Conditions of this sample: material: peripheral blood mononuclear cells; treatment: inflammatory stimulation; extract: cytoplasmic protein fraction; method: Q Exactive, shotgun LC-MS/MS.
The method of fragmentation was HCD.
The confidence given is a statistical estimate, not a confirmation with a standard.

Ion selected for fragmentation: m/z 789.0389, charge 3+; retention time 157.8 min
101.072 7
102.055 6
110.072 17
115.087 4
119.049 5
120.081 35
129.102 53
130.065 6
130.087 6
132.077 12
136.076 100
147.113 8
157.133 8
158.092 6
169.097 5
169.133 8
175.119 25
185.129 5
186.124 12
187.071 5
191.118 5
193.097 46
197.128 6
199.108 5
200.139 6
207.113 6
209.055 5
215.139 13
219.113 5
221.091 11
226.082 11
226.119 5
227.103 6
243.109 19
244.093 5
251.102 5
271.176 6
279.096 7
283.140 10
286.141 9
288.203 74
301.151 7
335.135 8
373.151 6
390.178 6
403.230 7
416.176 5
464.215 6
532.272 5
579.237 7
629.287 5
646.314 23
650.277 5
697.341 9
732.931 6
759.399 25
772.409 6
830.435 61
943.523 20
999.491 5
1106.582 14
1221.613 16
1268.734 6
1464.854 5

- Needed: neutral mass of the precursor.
  2364.095 Da, i.e. (m/z − 1.00728) × 3.

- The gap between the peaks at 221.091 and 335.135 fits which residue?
  The distance between the peaks is 114.044, which fits the residue mass of asparagine (N), 114.043.

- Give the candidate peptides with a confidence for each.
  GYNQFAYDGKDYIALNEDLR (99%)

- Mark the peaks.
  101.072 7 Q immonium
102.055 6 E immonium
110.072 17 n/a
115.087 4 n/a
119.049 5 n/a
120.081 35 F immonium
129.102 53 n/a
130.065 6 n/a
130.087 6 n/a
132.077 12 n/a
136.076 100 Y immonium
147.113 8 n/a
157.133 8 int IA-CO
158.092 6 y1-NH3
169.097 5 n/a
169.133 8 n/a
175.119 25 y1
185.129 5 int IA
186.124 12 int GK
187.071 5 n/a
191.118 5 int FA-CO
193.097 46 a2
197.128 6 n/a
199.108 5 n/a
200.139 6 n/a
207.113 6 n/a
209.055 5 n/a
215.139 13 n/a
219.113 5 int FA
221.091 11 b2
226.082 11 int NE-H2O
226.119 5 n/a
227.103 6 n/a
243.109 19 int NQ
244.093 5 int NE
251.102 5 int YD-CO
271.176 6 y2-NH3
279.096 7 int YD
283.140 10 n/a
286.141 9 n/a
288.203 74 y2
301.151 7 int DGK
335.135 8 b3
373.151 6 n/a
390.178 6 int NQF
403.230 7 y3
416.176 5 int DGKD
464.215 6 int YDGK
532.272 5 y4
579.237 7 n/a
629.287 5 y5-NH3
646.314 23 y5
650.277 5 n/a
697.341 9 n/a
732.931 6 n/a
759.399 25 y6
772.409 6 n/a
830.435 61 y7
943.523 20 y8
999.491 5 n/a
1106.582 14 y9
1221.613 16 y10
1268.734 6 n/a
1464.854 5 n/a